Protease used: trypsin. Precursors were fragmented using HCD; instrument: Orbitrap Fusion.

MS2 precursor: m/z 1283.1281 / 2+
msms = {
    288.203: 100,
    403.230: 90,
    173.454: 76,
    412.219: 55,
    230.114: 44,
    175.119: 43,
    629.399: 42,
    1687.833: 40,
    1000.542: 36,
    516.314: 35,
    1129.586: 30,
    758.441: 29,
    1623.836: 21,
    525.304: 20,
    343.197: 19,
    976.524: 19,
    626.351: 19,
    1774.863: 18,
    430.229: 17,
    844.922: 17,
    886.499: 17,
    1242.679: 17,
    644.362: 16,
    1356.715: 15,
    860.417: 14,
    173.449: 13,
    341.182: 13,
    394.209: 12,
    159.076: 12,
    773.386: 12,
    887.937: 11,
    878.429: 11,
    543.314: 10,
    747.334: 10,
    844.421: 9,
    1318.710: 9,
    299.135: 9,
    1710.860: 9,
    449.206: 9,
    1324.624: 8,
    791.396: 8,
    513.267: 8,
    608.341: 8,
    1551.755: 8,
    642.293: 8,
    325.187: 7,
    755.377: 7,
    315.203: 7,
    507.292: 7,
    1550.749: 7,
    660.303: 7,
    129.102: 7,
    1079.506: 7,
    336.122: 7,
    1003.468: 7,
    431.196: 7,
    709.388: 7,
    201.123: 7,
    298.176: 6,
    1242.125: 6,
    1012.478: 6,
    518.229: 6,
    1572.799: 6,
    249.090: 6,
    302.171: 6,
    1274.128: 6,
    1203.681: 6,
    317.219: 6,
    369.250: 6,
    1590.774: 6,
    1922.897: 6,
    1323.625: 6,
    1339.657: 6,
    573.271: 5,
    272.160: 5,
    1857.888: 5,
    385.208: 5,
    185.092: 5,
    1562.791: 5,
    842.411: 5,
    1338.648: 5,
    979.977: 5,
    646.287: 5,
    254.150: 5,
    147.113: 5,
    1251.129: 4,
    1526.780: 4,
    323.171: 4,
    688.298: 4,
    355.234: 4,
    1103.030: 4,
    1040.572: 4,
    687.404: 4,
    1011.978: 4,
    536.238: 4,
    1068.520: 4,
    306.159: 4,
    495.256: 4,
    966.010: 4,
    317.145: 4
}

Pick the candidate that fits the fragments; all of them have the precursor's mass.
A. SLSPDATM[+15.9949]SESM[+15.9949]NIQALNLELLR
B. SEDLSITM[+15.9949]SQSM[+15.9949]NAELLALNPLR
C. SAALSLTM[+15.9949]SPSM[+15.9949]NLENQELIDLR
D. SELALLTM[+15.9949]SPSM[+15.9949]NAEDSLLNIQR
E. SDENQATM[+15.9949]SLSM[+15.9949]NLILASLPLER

Answer: C, SAALSLTM[+15.9949]SPSM[+15.9949]NLENQELIDLR. Ion types: b and y; matched: 4 for A, 2 for B, 26 for C, 2 for D and 1 for E.

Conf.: 0.99
Annotated peaks: {"159.08": "b2", "175.12": "y1", "185.09": "int(SP)", "201.12": "int(LS)", "230.11": "b3", "249.09": "int(TM[+15.9949])", "254.15": "int(ALS-H2O)", "272.16": "int(ALS)", "288.20": "y2", "302.17": "int(SLT)", "315.20": "a4", "325.19": "b4-H2O", "336.12": "int(TM[+15.9949]S)", "343.20": "b4", "403.23": "y3", "412.22": "b5-H2O", "430.23": "b5", "449.21": "int(SLTM[+15.9949])", "516.31": "y4", "525.30": "b6-H2O", "543.31": "b6", "626.35": "b7-H2O", "629.40": "y5", "644.36": "b7", "688.30": "int(PSM[+15.9949]NLE)", "758.44": "y6", "773.39": "b8-H2O", "791.40": "b8", "844.42": "y14 2+", "844.92": "y14 2+ isotope", "860.42": "b9-H2O", "878.43": "b9", "886.50": "y7", "887.94": "y15 2+", "979.98": "y17-CH4SO 2+", "1000.54": "y8", "1003.47": "y17-NH3 2+", "1011.98": "y17 2+", "1012.48": "y17 2+ isotope", "1068.52": "y18 2+", "1103.03": "y19-H2O 2+", "1129.59": "y9", "1242.68": "y10", "1251.13": "precursor-CH4SO 2+", "1274.13": "precursor-H2O 2+", "1356.72": "y11", "1526.78": "y13-CH4SO", "1590.77": "y13", "1623.84": "y14-CH4SO", "1687.83": "y14", "1710.86": "y15-CH4SO", "1774.86": "y15"}